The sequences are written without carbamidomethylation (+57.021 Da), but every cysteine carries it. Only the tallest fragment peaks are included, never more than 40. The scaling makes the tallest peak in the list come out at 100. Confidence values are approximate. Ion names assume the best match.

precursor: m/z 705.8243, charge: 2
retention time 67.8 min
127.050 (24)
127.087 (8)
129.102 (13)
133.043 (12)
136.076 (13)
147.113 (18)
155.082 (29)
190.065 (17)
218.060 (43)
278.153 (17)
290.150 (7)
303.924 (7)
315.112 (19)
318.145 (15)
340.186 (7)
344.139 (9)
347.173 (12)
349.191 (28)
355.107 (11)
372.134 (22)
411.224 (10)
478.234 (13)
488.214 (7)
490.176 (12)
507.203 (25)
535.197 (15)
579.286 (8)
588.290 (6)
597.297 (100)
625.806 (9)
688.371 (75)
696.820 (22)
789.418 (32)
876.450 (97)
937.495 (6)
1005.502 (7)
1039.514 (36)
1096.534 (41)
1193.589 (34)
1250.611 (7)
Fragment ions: 147.113 is y1; 278.153 is y2; 349.191 is y3; 478.234 is y4; 688.371 is y6; 789.418 is y7; 876.450 is y8; 1039.514 is y9; 1096.534 is y10; 1193.589 is y11; 597.297 is y11++; 1250.611 is y12; 625.806 is y12++; 218.060 is b2; 315.112 is b3; 372.134 is b4; 535.197 is b5; 129.102 is y1-H2O; 588.290 is y11-H2O++; 133.043 is a1; 190.065 is a2; 344.139 is a4; 507.203 is a5; 696.820 is precursor-H2O++; 127.087 is internal GP-CO; 155.082 is internal GP; 318.145 is internal PGY; 340.186 is internal PLE; 411.224 is internal PLEA; 136.076 is immonium Y
Candidate peptides:
* CGPGYSTPLEAMK, probability 99%
PTMs: only the fixed ones
Molecular formula: C60H95N15O20S2
Calculated mass: 1409.6319 Da
Share of listed intensity explained: 89%
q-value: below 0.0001
Protein match: Methanethiol oxidase (Selenbp1, P17563)
Organism: Mus musculus
Measured neutral mass: 1409.634 Da

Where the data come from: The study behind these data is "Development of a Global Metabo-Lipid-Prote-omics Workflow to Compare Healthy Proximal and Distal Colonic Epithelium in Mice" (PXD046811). The specimen is from Mus musculus. Experimental condition: genotype: wild type; health: healthy. The peptides result from digestion with trypsin. The peptide ions were fragmented by HCD; the mass spectrometer was Q Exactive HF-X.